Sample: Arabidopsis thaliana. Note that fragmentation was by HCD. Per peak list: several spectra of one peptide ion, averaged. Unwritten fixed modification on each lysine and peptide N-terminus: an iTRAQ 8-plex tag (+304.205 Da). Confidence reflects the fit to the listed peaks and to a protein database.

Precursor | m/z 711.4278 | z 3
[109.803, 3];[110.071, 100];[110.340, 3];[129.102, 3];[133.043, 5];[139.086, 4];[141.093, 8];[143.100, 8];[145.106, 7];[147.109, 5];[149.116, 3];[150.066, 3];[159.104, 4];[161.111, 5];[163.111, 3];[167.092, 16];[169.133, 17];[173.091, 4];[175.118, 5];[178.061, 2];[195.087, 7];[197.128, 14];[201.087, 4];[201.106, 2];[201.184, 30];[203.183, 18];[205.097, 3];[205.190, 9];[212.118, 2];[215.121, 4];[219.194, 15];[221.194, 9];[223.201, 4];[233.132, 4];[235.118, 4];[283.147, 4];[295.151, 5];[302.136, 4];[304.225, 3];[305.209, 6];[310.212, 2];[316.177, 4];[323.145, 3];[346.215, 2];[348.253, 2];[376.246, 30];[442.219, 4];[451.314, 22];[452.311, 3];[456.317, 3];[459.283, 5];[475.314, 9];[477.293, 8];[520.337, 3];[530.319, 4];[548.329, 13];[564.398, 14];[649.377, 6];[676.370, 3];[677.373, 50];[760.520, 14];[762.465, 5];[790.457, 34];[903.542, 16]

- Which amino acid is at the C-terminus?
  The residue is lysine (K).

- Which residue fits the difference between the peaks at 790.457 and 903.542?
  Measured gap 113.085 versus residue mass 113.084: a match to leucine or isoleucine (L/I).

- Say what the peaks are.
  H immonium: 110.071
b4: 677.373
b5: 790.457
b1: 376.246
y1: 451.314
int PV-CO: 169.133
b6: 903.542
int GH-CO: 167.092
int PV: 197.128
y4: 760.520
y2: 564.398
b3: 548.329
b2: 477.293
int GH: 195.087
a4: 649.377
intact tag: 305.209
b2-H2O: 459.283
a5: 762.465
int TA: 173.091
int TAE: 302.136
int HP: 235.118
b3-H2O: 530.319
int AE: 201.087
y1 M+1: 452.311
int FG: 205.097
a3: 520.337
int GAGH: 323.145
a1: 348.253
int PVI: 310.212

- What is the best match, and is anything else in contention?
  ATAELLFGAGHPVIK (prob. 0.99)

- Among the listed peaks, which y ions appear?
  y1, y2 and y4.

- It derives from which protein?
  Aspartate aminotransferase, chloroplastic (ASP5, P46248), residues 128 to 142.

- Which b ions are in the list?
  b1, b2, b3, b4, b5 and b6.

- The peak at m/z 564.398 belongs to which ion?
  m/z: 564.398 | Ion: y2 | Description: the last 2 residues (IK), charge 1+